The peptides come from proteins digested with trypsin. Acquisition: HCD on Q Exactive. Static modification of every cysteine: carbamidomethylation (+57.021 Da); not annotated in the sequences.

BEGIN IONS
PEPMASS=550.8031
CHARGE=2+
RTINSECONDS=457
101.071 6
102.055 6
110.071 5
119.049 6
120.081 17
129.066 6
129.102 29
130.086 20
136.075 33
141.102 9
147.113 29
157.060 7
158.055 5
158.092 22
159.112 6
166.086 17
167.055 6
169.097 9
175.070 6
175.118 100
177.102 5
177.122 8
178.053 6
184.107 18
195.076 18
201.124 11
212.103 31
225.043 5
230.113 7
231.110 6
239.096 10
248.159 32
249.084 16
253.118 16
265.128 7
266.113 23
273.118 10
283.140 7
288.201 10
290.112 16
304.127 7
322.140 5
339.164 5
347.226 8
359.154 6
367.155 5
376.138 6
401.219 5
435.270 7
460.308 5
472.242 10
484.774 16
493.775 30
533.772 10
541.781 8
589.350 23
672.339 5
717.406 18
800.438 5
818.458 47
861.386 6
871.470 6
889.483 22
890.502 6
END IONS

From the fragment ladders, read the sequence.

With m/z 550.8031 and charge 2+, the precursor has a neutral mass of 1099.592 Da.

y-ion ladder, read starting at the C-terminus, from H2O plus a proton (19.018):
y1 147.113: +128.095 = K
y2 248.159: +101.046 = T
y3 347.226: +99.067 = V
y4 460.308: +113.082 = L/I
y5 589.350: +129.042 = E
y6 717.406: +128.056 = Q
y7 818.458: +101.052 = T
y8 889.483: +71.025 = A
Going from the last y ion to the whole peptide (MH+): 211.12 = an unresolved gap

Beginning at a proton (1.007), read the b ions from the N-terminus:
b2 212.103: +211.096 = a gap that could be N + P
b3 283.140: +71.037 = A

That gives {211.096}ATQELVTK; these steps do not settle the rest. L is written for L/I.

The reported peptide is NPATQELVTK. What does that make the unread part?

- NP: calculated 211.096, observed 211.096
Peptide mass: 1099.587 Da (calculated).

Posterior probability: 0.99
Peak annotations:
m/z 101.071: Imm-Q
m/z 102.055: Imm-E
m/z 129.102: y(1)-H2O
m/z 130.086: y(1)-NH3
m/z 141.102: int. PA-CO
m/z 147.113: y(1)
m/z 169.097: int. PA
m/z 184.107: a(2)
m/z 195.076: b(2)-NH3
m/z 201.124: int. VT
m/z 212.103: b(2)
m/z 230.113: int. TQ
m/z 248.159: y(2)
m/z 265.128: b(3)-H2O
m/z 266.113: b(3)-NH3
m/z 283.140: b(3)
m/z 347.226: y(3)
m/z 359.154: int. TQE
m/z 367.155: b(4)-NH3
m/z 401.219: y(7)-NH3²⁺
m/z 460.308: y(4)
m/z 484.774: y(9)-H2O²⁺
m/z 493.775: y(9)²⁺
m/z 589.350: y(5)
m/z 717.406: y(6)
m/z 800.438: y(7)-H2O
m/z 818.458: y(7)
m/z 871.470: y(8)-H2O
m/z 889.483: y(8)